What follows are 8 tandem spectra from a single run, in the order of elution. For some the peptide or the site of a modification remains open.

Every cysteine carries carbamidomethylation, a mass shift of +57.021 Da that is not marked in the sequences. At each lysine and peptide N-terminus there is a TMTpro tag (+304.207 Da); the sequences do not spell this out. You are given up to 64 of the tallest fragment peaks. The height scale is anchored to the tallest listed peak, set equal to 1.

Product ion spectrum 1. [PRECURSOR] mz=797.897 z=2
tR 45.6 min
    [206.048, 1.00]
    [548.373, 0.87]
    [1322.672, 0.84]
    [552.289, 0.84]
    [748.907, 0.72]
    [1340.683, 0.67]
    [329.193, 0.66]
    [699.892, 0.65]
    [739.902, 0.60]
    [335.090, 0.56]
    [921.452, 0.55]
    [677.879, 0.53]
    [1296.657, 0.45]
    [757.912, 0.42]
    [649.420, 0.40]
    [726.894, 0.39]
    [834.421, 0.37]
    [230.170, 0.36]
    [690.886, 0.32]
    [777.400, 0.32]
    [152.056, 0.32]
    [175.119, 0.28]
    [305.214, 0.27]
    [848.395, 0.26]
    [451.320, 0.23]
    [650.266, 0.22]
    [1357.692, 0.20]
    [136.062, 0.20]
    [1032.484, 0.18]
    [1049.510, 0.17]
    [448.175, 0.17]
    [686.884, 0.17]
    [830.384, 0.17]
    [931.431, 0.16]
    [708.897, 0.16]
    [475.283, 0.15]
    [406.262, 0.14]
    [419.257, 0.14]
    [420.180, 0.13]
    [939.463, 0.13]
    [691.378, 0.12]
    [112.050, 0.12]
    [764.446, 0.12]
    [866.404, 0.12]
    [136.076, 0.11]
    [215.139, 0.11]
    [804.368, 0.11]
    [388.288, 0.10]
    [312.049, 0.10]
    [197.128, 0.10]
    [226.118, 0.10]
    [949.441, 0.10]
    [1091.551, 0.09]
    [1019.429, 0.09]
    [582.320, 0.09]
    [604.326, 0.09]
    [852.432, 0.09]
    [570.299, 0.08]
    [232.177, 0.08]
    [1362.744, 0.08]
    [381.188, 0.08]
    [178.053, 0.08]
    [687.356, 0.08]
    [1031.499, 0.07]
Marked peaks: 451.320 [y1] | 548.373 [y2] | 649.420 [y3] | 764.446 [y4] | 406.262 [b1] | 1091.551 [y7-H3PO4] | 475.283 [b2-H3PO4] | 604.326 [b3-H3PO4] | 848.395 [b5-H3PO4] | 949.441 [b6-H3PO4] | 748.907 [p-H3PO4++] | 305.214 [tag ion]
Best candidate: TS[+79.9663]EEDTPK (confidence 0.99)

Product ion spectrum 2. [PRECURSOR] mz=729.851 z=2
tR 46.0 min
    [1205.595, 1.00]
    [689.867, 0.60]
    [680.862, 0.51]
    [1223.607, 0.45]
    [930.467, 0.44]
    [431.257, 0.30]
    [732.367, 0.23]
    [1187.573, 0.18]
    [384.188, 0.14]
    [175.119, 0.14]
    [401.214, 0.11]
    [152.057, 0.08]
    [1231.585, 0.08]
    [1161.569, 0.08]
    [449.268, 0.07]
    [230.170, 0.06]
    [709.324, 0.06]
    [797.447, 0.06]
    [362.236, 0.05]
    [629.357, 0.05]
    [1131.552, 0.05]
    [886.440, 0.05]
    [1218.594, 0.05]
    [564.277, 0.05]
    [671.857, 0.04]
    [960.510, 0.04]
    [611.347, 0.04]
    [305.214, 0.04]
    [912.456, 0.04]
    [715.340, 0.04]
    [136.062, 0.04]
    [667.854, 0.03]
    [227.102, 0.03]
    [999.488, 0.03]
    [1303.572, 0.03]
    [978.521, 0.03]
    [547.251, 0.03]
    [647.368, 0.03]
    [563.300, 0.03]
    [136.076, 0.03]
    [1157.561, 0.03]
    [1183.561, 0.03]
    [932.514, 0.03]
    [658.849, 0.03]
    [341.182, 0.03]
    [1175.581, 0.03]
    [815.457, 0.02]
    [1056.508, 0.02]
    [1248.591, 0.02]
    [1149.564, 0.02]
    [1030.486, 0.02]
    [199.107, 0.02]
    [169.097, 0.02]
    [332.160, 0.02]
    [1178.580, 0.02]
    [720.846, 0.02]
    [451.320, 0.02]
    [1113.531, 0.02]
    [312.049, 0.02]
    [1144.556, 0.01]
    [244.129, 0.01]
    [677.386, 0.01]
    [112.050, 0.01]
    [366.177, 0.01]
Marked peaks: 175.119 [y1] | 401.214 [y3] | 564.277 [y4] | 732.367 [y6] | 930.467 [y8] | 362.236 [b1] | 384.188 [y3-NH3] | 547.251 [y4-NH3] | 715.340 [y6-NH3] | 912.456 [y8-H2O] | 999.488 [y9-H3PO4] | 431.257 [b2-H3PO4] | 629.357 [b4-H3PO4] | 709.324 [b4-H2O] | 797.447 [b6-H3PO4] | 960.510 [b7-H3PO4] | 680.862 [p-H3PO4++] | 720.846 [p-H2O++] | 332.160 [int. PAY] | 136.076 [imm Y] | 305.214 [tag ion]
Best candidate: GS[+79.9663]PTPAYPER (confidence 0.98)

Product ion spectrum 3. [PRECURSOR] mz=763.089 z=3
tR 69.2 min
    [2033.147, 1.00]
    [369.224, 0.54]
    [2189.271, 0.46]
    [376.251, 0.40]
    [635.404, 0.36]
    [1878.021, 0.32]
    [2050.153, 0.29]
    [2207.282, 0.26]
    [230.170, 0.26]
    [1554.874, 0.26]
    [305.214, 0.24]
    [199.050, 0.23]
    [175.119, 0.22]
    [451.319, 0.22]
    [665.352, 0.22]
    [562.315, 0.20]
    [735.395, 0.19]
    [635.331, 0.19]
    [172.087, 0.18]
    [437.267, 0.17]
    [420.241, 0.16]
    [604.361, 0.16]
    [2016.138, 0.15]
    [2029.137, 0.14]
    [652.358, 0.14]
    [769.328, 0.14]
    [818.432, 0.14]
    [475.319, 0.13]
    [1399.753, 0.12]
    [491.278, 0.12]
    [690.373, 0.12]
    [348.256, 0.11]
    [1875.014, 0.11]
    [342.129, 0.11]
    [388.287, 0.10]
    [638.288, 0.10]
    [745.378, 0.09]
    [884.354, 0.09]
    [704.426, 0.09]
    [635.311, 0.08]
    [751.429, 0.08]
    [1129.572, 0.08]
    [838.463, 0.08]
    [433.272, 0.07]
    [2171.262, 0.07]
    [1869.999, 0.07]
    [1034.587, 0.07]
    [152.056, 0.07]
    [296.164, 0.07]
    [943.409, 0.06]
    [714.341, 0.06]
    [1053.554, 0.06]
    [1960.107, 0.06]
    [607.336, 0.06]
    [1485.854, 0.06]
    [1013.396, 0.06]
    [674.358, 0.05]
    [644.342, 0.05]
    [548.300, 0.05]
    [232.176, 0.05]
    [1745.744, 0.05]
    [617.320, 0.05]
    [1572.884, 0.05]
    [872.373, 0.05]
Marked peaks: 451.319 [y1] | 635.404 [y3] | 376.251 [b1] | 475.319 [b2] | 604.361 [b3] | 751.429 [b4] | 838.463 [b5] | 1053.554 [b8] | 1485.854 [b9] | 704.426 [y4-H3PO4] | 1554.874 [b10-H3PO4] | 348.256 [a1] | 305.214 [tag ion]
Best candidate: AVEFSSGAKS[+79.9663]PSK (confidence 0.98)

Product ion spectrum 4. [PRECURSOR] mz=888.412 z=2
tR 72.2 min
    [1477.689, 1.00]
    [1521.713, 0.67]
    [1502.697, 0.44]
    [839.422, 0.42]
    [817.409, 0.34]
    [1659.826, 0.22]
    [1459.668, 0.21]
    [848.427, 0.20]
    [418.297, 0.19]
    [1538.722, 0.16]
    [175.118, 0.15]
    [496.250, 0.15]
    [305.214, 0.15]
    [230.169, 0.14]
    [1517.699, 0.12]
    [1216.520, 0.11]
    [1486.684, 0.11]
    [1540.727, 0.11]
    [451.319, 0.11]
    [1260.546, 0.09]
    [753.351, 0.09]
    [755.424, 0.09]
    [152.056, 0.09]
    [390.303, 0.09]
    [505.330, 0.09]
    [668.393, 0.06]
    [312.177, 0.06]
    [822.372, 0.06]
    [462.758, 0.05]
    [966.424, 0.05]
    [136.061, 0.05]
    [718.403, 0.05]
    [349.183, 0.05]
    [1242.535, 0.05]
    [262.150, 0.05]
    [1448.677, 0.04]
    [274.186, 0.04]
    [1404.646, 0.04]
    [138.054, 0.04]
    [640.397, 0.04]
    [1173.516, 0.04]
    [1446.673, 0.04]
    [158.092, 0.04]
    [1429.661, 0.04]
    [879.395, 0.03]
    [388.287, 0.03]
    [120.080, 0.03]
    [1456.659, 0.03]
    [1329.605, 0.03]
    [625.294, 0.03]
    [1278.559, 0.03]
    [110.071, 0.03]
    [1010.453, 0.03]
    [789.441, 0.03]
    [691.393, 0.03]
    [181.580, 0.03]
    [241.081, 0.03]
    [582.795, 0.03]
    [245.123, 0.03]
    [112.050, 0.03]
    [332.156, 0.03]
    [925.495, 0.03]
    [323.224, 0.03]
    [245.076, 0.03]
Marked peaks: 175.118 [y1] | 262.150 [y2] | 349.183 [y3] | 496.250 [y4] | 625.294 [y5] | 753.351 [y6] | 418.297 [b1] | 505.330 [b2] | 668.393 [b3] | 755.424 [b4] | 158.092 [y1-NH3] | 245.123 [y2-NH3] | 332.156 [y3-NH3] | 822.372 [y7-H3PO4] | 1010.453 [y9-H3PO4] | 1173.516 [y10-H3PO4] | 1260.546 [y11-H3PO4] | 925.495 [b6-H3PO4] | 390.303 [a1] | 640.397 [a3] | 839.422 [p-H3PO4++] | 120.080 [imm F] | 305.214 [tag ion]
Best candidate: LSYSTS[+79.9663]QEFSSR (confidence 0.90); or LSYST[+79.9663]SQEFSSR (confidence 0.05)

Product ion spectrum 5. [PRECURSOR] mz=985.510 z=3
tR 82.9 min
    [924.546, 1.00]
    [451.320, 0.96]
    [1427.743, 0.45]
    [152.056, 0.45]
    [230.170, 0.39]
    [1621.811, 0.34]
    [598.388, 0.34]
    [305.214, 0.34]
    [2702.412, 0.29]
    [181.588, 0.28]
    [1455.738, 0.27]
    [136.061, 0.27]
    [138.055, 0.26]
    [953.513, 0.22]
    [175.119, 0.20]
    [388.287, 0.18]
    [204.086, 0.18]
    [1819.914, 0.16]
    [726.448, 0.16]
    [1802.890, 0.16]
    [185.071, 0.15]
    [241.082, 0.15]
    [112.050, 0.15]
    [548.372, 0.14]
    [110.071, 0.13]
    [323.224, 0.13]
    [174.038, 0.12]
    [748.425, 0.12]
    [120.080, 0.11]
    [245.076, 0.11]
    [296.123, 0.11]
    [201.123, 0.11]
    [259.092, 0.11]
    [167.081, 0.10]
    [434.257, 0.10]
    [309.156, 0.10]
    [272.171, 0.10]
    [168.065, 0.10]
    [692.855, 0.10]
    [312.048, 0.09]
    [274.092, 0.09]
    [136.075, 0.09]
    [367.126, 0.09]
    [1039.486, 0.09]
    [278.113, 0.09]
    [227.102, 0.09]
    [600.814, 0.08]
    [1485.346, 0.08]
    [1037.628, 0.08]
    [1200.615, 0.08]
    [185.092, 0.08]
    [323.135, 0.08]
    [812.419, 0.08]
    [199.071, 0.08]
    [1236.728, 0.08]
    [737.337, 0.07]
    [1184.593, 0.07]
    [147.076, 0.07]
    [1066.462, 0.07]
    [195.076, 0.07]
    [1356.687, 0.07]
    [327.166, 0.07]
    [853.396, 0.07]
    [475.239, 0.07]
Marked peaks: 451.320 [y1] | 598.388 [y2] | 726.448 [y3] | 924.546 [y5] | 1037.628 [y6] | 434.257 [b1] | 748.425 [b4] | 1200.615 [b8] | 600.814 [b8++] | 692.855 [b10++] | 1455.738 [b11] | 1621.811 [b13-H3PO4] | 1819.914 [b15-H3PO4] | 1427.743 [a11] | 309.156 [int. PTQ-H2O] | 327.166 [int. PTQ] | 120.080 [imm F] | 305.214 [tag ion]
Best candidate: EASRPPEEPSAPS[+79.9663]PTLPTQFK (confidence 0.85); or EASRPPEEPSAPSPT[+79.9663]LPTQFK (confidence 0.10)

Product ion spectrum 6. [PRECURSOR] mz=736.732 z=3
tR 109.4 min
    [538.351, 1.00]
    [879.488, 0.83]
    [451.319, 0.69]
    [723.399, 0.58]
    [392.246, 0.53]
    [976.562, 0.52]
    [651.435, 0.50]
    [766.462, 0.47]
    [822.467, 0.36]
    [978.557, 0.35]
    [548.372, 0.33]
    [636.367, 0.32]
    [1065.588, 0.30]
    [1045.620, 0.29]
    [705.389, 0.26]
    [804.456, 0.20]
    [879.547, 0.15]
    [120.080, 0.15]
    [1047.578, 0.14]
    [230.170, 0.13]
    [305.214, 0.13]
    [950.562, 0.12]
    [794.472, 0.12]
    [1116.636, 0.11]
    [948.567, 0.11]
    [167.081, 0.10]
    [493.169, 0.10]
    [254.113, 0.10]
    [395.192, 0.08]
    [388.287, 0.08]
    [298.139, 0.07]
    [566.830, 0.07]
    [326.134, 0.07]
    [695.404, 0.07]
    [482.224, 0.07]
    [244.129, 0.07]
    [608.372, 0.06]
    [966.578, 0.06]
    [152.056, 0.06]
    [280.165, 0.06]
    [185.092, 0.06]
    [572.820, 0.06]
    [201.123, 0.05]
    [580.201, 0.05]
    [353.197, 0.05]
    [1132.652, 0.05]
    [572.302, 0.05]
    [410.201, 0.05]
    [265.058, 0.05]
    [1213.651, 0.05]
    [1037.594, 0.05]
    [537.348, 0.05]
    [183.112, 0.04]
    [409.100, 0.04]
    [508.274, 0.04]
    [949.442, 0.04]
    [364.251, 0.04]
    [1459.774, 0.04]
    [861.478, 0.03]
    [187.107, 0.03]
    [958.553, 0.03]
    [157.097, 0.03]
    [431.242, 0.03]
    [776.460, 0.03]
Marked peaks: 451.319 [y1] | 538.351 [y2] | 651.435 [y3] | 766.462 [y4] | 879.547 [y5] | 572.302 [y7++] | 392.246 [b1] | 636.367 [b3] | 723.399 [b4] | 822.467 [b5] | 879.488 [b6] | 978.557 [b7] | 1065.588 [b8] | 948.567 [y6-H3PO4] | 1045.620 [y7-H3PO4] | 1132.652 [y8-H3PO4] | 566.830 [y8-H3PO4++] | 705.389 [b4-H2O] | 804.456 [b5-H2O] | 861.478 [b6-H2O] | 1047.578 [b8-H2O] | 1459.774 [b12-H3PO4] | 364.251 [a1] | 608.372 [a3] | 695.404 [a4] | 794.472 [a5] | 950.562 [a7] | 1037.594 [a8] | 157.097 [int. VG] | 167.081 [int. SP-H2O] | 183.112 [int. LS-H2O] | 185.092 [int. SP] | 187.107 [int. SV] | 201.123 [int. LS] | 244.129 [int. SVG] | 265.058 [int. PS[+79.9663]] | 493.169 [int. PS[+79.9663]LD] | 120.080 [imm F] | 305.214 [tag ion]
Best candidate: SPFSVGVSPS[+79.9663]LDLSK (confidence 0.75); or SPFSVGVS[+79.9663]PSLDLSK (confidence 0.20)

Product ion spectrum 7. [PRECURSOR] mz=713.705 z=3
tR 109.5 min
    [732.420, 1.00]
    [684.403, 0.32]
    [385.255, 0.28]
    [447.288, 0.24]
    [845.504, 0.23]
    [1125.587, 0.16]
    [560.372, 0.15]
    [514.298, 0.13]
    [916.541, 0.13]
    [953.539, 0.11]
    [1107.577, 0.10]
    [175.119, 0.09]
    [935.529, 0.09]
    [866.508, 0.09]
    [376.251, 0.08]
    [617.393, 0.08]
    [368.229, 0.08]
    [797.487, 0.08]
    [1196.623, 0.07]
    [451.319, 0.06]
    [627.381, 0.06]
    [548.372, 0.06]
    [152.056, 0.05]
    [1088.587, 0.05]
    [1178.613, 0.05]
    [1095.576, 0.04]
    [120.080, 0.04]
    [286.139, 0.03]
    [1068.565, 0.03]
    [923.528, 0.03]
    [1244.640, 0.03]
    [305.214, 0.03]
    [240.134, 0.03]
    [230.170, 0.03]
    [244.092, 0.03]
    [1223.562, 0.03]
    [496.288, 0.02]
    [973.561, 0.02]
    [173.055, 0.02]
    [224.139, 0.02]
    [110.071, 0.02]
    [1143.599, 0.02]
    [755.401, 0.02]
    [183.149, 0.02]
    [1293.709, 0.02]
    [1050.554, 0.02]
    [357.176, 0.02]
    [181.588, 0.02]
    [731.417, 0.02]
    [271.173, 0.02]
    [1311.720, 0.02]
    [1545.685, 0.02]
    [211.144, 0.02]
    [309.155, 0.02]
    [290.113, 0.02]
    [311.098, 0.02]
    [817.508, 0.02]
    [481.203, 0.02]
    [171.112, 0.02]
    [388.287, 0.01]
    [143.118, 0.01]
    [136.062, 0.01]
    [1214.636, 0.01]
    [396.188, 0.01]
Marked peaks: 175.119 [y1] | 385.255 [y3] | 514.298 [y4] | 627.381 [y5] | 684.403 [y6] | 797.487 [y7] | 1223.562 [y11] | 376.251 [b1] | 447.288 [b2] | 560.372 [b3] | 617.393 [b4] | 732.420 [b5] | 845.504 [b6] | 916.541 [b7] | 973.561 [b8] | 1088.587 [b9] | 271.173 [y2-NH3] | 368.229 [y3-NH3] | 496.288 [y4-H2O] | 866.508 [y8-H3PO4] | 953.539 [y9-H3PO4] | 1068.565 [y10-H3PO4] | 1125.587 [y11-H3PO4] | 1196.623 [y12-H3PO4] | 1244.640 [b11-H3PO4] | 817.508 [a6] | 143.118 [int. LG-CO] | 171.112 [int. LG] | 173.055 [int. GD] | 183.149 [int. PL-CO] | 211.144 [int. PL] | 244.092 [int. AGD] | 286.139 [int. LGD] | 357.176 [int. ALGD] | 305.214 [tag ion]
Best candidate: AALGDLAGDSS[+79.9663]LGLEPLR (confidence 0.85); or AALGDLAGDS[+79.9663]SLGLEPLR (confidence 0.10)

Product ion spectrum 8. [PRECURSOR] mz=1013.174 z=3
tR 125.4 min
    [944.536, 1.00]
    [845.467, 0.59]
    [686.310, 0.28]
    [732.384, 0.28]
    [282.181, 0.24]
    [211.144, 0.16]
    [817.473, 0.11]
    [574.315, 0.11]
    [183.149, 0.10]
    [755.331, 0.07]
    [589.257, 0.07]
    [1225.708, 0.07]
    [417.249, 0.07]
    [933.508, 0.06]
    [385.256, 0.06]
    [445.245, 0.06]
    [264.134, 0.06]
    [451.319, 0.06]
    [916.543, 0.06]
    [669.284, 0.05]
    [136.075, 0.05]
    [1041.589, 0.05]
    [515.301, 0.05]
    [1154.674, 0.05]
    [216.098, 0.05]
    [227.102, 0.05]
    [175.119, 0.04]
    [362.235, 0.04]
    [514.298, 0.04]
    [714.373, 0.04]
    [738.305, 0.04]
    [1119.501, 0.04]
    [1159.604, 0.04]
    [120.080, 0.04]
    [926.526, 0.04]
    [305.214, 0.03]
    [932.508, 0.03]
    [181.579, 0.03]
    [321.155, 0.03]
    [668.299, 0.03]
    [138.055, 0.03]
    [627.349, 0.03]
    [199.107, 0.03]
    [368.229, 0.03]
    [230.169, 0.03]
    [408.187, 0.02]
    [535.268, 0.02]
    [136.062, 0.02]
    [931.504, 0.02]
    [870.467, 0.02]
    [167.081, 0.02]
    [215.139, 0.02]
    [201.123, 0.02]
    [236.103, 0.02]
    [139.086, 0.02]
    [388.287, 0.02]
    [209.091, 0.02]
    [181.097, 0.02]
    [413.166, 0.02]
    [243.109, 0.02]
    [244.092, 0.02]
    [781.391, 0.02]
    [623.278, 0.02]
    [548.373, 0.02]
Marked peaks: 589.257 [y6] | 686.310 [y7] | 362.235 [b1] | 574.315 [b3] | 732.384 [b5] | 845.467 [b6] | 944.536 [b7] | 1041.589 [b8] | 1154.674 [b9] | 1225.708 [b10] | 243.109 [y2-H2O] | 244.092 [y2-NH3] | 668.299 [y7-H2O] | 669.284 [y7-NH3] | 755.331 [y8-H3PO4] | 714.373 [b5-H2O] | 926.526 [b7-H2O] | 817.473 [a6] | 916.543 [a7] | 181.097 [int. TP-H2O] | 183.149 [int. PL-CO] | 199.107 [int. TP] | 201.123 [int. VT] | 211.144 [int. PL] | 215.139 [int. TL] | 216.098 [int. SQ] | 282.181 [int. PLA] | 445.245 [int. PLAY] | 136.075 [imm Y] | 305.214 [tag ion]
Best candidate: GPDTGLVPLAYVTLTPTPSS[+79.9663]PPGSSQN (confidence 0.60); or GPDTGLVPLAYVTLTPT[+79.9663]PSSPPGSSQN (confidence 0.15); or GPDTGLVPLAYVTLT[+79.9663]PTPSSPPGSSQN (confidence 0.10)

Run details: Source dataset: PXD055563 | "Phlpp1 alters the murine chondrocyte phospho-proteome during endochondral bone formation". Organism of origin: Mus musculus. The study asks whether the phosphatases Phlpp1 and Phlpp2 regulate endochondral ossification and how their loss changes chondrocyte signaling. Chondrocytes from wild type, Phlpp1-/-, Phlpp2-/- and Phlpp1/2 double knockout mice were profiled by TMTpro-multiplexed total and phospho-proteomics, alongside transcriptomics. The proteins had been digested by trypsin. What were the spectra measured on? Orbitrap Fusion Lumos.